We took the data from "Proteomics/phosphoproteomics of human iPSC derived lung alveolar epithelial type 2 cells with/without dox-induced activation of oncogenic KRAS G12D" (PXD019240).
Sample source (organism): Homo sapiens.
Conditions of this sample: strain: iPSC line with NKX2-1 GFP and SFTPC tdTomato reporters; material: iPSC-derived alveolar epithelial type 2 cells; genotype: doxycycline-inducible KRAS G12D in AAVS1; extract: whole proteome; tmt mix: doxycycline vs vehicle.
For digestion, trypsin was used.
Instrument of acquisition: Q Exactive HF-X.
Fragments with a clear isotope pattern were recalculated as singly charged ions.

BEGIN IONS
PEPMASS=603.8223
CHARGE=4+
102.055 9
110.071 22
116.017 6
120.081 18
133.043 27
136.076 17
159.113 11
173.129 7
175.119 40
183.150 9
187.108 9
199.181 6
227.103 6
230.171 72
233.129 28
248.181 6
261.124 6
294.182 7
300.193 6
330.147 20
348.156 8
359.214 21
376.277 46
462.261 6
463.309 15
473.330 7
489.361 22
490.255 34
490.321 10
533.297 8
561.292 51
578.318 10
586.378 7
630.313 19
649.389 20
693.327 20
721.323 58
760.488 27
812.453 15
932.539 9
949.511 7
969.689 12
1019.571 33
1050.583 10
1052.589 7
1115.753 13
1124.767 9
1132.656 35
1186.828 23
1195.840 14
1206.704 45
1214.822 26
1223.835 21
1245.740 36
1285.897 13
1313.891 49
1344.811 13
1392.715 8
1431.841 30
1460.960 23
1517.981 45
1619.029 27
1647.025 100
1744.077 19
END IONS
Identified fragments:
- 102.06: Imm-E
- 133.04: Imm-C(cam)
- 136.08: Imm-Y
- 175.12: y1
- 230.17: cleaved tag
- 300.19: int SVL
- 330.15: int PYS-H2O
- 348.16: int PYS
- 359.21: b1
- 462.26: a2
- 490.26: b2
- 533.30: a3
- 561.29: b3
- 586.38: int DIK(tmt)
- 693.33: a4
- 721.32: b4
- 760.49: y4
- 932.54: y6
- 1019.57: y7
- 1132.66: y8
- 1245.74: y9
- 1344.81: y10
- 1431.84: y11
Putative peptide: (tmt)-EMAC(cam)PYSVLISGDIK(tmt)DR
Match probability: 99%
Close rivals: none
PTMs: a TMT 6/10/11-plex tag on the N-terminus, carbamidomethylation on C4 and a TMT 6/10/11-plex tag on K15 | Molecular formula: C99[13C]8H176N24[15N]2O32S2 | Theoretical neutral mass: 2411.2594 Da | Precursor mass error: +0.3 ppm | Backbone bonds with an ion: 12 of 16 | From protein: Protein FAM98B (FAM98B, Q52LJ0) | Position in protein: 90-106 | Residues the ladder does not order: P5-Y6, G12-D13, I14-D16